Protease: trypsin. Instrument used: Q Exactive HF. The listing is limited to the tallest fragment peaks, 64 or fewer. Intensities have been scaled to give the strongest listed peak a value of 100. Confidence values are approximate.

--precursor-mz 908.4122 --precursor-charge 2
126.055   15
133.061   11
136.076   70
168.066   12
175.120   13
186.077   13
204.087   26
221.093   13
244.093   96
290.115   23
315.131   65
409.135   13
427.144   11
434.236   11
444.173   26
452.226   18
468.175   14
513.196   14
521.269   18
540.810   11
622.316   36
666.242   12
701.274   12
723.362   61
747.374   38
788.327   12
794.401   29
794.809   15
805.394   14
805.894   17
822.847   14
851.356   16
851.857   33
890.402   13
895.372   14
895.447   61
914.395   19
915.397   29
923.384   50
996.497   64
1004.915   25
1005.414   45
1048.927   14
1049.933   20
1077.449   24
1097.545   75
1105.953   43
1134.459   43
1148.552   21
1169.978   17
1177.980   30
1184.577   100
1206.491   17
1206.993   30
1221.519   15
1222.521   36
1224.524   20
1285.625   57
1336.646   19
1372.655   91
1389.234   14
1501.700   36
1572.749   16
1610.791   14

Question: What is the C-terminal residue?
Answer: Arginine, i.e. R.

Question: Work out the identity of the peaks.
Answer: 1184.577 [y12] | 244.093 [b2] | 1372.655 [y14] | 1097.545 [y11] | 315.131 [b3] | 996.497 [y10] | 895.447 [y9] | 723.362 [y7] | 1285.625 [y13] | 1501.700 [y15] | 622.316 [y6] | 794.401 [y8] | 444.173 [b4] | 521.269 [y5] | 1572.749 [y16] | 513.196 [b5-H2O] | 175.120 [y1] | 701.274 [b7-H2O] | 434.236 [y4] | 427.144 [b4-NH3]

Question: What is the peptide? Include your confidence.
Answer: DQAESTSTTTATTSATSR [firm, 99%]

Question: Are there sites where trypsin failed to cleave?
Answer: No, none.

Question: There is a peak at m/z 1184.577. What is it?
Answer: At m/z 1184.577: y12, corresponding to the last 12 residues (STTTATTSATSR), charge 1+.

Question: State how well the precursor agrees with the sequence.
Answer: The error is -1.7 ppm, given a calculated m/z of 908.4138.

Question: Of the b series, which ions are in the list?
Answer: b2, b3 and b4.